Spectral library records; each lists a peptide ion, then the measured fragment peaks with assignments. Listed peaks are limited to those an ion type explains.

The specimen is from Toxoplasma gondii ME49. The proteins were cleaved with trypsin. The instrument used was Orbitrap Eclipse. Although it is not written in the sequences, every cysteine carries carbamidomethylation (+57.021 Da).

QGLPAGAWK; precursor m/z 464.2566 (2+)
84.04 9 immonium Q-NH3
84.08 12 immonium K-NH3
86.10 68 immonium L/I
101.07 9 a1
129.10 18 y1-H2O
130.09 11 y1-NH3
141.10 7 internal-PA-CO
147.11 20 y1
158.09 6 a2
159.09 19 immonium W
168.08 19 b2-H2O
169.06 7 b2-NH3
169.10 5 internal-PA
186.09 20 b2
226.12 7 internal-PAG
281.16 12 b3-H2O
282.14 15 b3-NH3
297.16 19 internal-PAGA
299.17 16 b3
315.17 69 y6++
316.17 4 y2-NH3
333.19 24 y2
379.20 6 b4-NH3
404.23 5 y3
450.23 3 b5-NH3
455.25 64 prec-H2O++
461.25 31 y4
483.24 12 internal-PAGAW
506.27 9 b6-H2O
532.29 30 y5
577.31 20 b7-H2O
578.30 3 b7-NH3
629.34 100 y6
742.43 10 y7
799.44 8 y8
Chance of being right: 99%